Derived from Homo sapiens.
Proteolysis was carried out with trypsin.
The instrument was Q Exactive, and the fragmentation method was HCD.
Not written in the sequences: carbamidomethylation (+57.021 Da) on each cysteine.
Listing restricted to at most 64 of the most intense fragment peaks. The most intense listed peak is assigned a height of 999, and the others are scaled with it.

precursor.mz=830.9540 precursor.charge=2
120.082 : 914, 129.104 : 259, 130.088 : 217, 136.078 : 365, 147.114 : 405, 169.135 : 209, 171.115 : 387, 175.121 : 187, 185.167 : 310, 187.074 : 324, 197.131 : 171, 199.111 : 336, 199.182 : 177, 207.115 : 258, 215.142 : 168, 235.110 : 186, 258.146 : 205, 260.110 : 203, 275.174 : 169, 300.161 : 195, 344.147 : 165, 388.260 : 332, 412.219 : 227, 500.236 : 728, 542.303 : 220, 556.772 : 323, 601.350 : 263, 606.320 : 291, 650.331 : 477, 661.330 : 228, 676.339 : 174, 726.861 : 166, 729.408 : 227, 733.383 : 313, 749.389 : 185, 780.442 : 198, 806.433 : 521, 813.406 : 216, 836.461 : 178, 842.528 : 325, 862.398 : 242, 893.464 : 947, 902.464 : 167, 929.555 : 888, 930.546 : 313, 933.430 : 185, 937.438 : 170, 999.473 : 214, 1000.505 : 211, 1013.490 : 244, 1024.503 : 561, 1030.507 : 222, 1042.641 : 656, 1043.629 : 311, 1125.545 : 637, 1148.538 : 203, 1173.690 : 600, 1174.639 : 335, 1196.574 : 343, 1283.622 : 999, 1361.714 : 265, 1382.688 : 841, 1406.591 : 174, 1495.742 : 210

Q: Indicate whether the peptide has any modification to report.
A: No, none to report.

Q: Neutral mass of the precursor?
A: Computed: 1659.893 Da. Method: (m/z − 1.00728) × 2.

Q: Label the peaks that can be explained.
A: 129.104 (y1-H2O), 130.088 (y1-NH3), 147.114 (y1), 187.074 (b2), 258.146 (y2-NH3), 275.174 (y2), 300.161 (b3), 388.260 (y3), 729.408 (y13-NH3++), 842.528 (y7), 929.555 (y8), 1042.641 (y9), 1173.690 (y10)

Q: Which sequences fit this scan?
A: GELGMMLSLQNVIQK (confidence 0.99)